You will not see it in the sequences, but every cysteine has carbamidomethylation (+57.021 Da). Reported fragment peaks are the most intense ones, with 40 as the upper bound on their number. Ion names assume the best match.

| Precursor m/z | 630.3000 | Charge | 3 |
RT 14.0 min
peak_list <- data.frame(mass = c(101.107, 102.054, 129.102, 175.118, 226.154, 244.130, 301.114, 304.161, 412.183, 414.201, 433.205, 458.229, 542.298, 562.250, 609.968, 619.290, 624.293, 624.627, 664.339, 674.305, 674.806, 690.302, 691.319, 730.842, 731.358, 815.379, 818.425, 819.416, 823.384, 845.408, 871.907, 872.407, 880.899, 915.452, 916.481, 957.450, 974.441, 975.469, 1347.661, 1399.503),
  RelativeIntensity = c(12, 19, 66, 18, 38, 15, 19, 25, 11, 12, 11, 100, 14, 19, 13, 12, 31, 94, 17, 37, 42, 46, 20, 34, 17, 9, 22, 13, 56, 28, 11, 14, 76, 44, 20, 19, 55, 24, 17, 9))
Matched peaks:
| m/z | ion |
|---|---|
| 175.118 | y1 +R |
| 304.161 | y2 +E |
| 433.205 | y3 +E |
| 562.250 | y4 +E |
| 690.302 | y5 +Q |
| 915.452 | y7 +PK |
| 458.229 | y7^2+ |
| 674.305 | y11^2+ |
| 730.842 | y12^2+ +I |
| 823.384 | y14^2+ +GQ |
| 880.899 | y15^2+ +N(deam) |
| 244.130 | b2 +KN(deam) |
| 542.298 | b5 +GQI |
| 845.408 | b8 +SSE |
| 974.441 | b9 +E |
| 664.339 | b12^2+ +PKQ |
| 871.907 | y15-H2O^2+ |
| 412.183 | b4-NH3 |
| 414.201 | b8-H2O^2+ |
| 101.107 | a1 |
| 624.293 | precursor-H2O^3+ |
| 624.627 | precursor-NH3^3+ |
| 226.154 | int PK |
| 301.114 | int N(deam)GQ |
| 102.054 | imm. E |
| 674.806 | y11^2+ isotope |
| 872.407 | y15-H2O^2+ isotope |
Matches:
#1 KN(deam)GQISSEEPKQEEER	confident, 99%
Modified residues: deamidation on N2; Theoretical neutral mass: 1887.8810 Da; Precursor error: -1.5 ppm; Share of listed intensity explained: 78%; Bond coverage: 11 of 15; From protein: Caldesmon (CALD1, Q05682); Location: 229-244; Protein's organism: Homo sapiens; Order not shown by the fragments: G3-Q4, S6-E8, P10-K11

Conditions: Taxonomy: Homo sapiens. Fragmented using HCD.